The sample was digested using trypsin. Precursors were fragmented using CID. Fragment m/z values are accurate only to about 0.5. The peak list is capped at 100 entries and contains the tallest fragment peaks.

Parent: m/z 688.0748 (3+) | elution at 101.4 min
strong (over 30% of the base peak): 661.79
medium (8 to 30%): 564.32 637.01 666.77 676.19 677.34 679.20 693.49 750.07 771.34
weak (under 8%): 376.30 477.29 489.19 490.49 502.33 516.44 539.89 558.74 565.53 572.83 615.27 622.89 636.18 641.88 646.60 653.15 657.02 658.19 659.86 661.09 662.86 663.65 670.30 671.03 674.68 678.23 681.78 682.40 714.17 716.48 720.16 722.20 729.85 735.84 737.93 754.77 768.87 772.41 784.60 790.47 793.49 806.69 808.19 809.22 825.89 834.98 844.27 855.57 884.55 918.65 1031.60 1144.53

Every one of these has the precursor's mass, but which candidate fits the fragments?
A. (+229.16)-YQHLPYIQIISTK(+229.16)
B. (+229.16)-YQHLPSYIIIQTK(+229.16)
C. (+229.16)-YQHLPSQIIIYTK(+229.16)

Best fit: A

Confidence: 99%
Explained peaks: 376.30 is y1, 477.29 is y2, 564.32 is y3, 677.34 is y4, 790.47 is y5, 918.65 is y6, 646.60 is y9++, 572.83 is b7++, 637.01 is b8++, 693.49 is b9++, 750.07 is b10++, 793.49 is b11++, 771.34 is b4 or y11++, 678.23 is y4 isotope